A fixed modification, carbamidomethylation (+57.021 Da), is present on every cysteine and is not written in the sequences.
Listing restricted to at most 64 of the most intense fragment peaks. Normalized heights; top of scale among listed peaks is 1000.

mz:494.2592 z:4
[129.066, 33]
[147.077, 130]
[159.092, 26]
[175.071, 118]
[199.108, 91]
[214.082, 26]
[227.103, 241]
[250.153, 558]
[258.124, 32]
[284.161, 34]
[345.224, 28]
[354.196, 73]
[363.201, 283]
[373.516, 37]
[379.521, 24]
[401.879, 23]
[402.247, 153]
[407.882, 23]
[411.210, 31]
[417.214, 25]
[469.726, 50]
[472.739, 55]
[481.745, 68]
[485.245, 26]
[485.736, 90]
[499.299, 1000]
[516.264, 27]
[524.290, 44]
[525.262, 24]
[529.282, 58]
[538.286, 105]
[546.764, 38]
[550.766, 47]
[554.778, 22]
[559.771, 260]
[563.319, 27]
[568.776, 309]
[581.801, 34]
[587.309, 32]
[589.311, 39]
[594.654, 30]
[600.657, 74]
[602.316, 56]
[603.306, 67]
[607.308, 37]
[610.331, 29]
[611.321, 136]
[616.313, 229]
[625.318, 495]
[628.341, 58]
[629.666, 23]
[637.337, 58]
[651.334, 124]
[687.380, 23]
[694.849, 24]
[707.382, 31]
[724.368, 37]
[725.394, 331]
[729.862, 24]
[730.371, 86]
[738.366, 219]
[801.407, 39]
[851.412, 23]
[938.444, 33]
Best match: SSGAGTPRHSPTLPEPGGLR [99%]
Formula: C83H136N28O28 | Precursor mass error: -0.1 ppm | Backbone bonds with an ion: 10 of 19 | Observed mass: 1973.008 Da
Fragment annotation:
[129.066, 33] [internal GA]
[147.077, 130] [a2+]
[159.092, 26] [unassigned]
[175.071, 118] [b2+]
[199.108, 91] [internal TP]
[214.082, 26] [b3-H2O+]
[227.103, 241] [internal PE]
[250.153, 558] [y5++]
[258.124, 32] [unassigned]
[284.161, 34] [unassigned]
[345.224, 28] [y3+]
[354.196, 73] [y7-H2O++]
[363.201, 283] [y7++]
[373.516, 37] [unassigned]
[379.521, 24] [b12+++]
[401.879, 23] [unassigned]
[402.247, 153] [y4+]
[407.882, 23] [unassigned]
[411.210, 31] [unassigned]
[417.214, 25] [b13+++]
[469.726, 50] [b10++]
[472.739, 55] [unassigned]
[481.745, 68] [unassigned]
[485.245, 26] [unassigned]
[485.736, 90] [unassigned]
[499.299, 1000] [y5+]
[516.264, 27] [unassigned]
[524.290, 44] [unassigned]
[525.262, 24] [unassigned]
[529.282, 58] [unassigned]
[538.286, 105] [internal PTLPE]
[546.764, 38] [unassigned]
[550.766, 47] [unassigned]
[554.778, 22] [unassigned]
[559.771, 260] [b12-H2O++]
[563.319, 27] [unassigned]
[568.776, 309] [b12++]
[581.801, 34] [unassigned]
[587.309, 32] [unassigned]
[589.311, 39] [unassigned]
[594.654, 30] [unassigned]
[600.657, 74] [y18+++]
[602.316, 56] [unassigned]
[603.306, 67] [unassigned]
[607.308, 37] [unassigned]
[610.331, 29] [y6-H2O+]
[611.321, 136] [y6-NH3+]
[616.313, 229] [b13-H2O++]
[625.318, 495] [b13++]
[628.341, 58] [y6+]
[629.666, 23] [y19+++]
[637.337, 58] [unassigned]
[651.334, 124] [unassigned]
[687.380, 23] [unassigned]
[694.849, 24] [unassigned]
[707.382, 31] [y7-H2O+]
[724.368, 37] [unassigned]
[725.394, 331] [y7+]
[729.862, 24] [unassigned]
[730.371, 86] [unassigned]
[738.366, 219] [b15++]
[801.407, 39] [unassigned]
[851.412, 23] [b9+]
[938.444, 33] [b10+]

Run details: Conditions of this sample: run type: standard. The experiment used HCD for fragmentation. Material: synthetic peptides.